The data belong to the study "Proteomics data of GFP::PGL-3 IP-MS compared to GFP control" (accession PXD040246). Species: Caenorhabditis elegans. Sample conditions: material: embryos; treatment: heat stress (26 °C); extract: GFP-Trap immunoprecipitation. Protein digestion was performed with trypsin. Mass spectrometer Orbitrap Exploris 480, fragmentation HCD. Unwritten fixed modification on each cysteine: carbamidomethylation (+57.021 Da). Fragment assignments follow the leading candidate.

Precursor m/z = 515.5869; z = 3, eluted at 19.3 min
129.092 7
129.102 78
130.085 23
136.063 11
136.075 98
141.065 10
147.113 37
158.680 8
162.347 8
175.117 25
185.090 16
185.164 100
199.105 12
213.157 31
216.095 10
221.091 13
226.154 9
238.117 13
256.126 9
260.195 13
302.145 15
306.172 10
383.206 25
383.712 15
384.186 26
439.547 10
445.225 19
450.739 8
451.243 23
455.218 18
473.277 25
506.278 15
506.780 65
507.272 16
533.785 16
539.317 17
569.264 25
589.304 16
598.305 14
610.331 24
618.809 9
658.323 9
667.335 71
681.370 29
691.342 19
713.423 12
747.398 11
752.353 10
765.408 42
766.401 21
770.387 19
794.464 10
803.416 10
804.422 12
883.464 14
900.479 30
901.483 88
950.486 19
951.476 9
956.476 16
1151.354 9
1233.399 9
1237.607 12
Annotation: y1 +R at 175.117, y5 at 473.277, y6 +H at 610.331, y7 +A at 681.370, y11²⁺ at 533.785, y12²⁺ +E at 598.305, y14²⁺ +GE at 691.342, b2 +YG at 221.091, y12-H2O²⁺ at 589.304, immonium Y at 136.075
Candidate: YGEEGSQLAHGAAVR
Conf.: very strong, 99%
Modified residues: none
Chemical formula: C65H101N21O23
Theoretical neutral mass: 1543.7379 Da
Error: +0.6 ppm
Intensity explained: 20%
Bond coverage: 8 of 14
From protein: Leucine Rich Pentatricopeptide Repeat homolog (lrpr-1, A0ACB0XK33)
Measured neutral mass: 1543.739 Da
Residues whose order the peaks leave open: G5-L8, G11-V14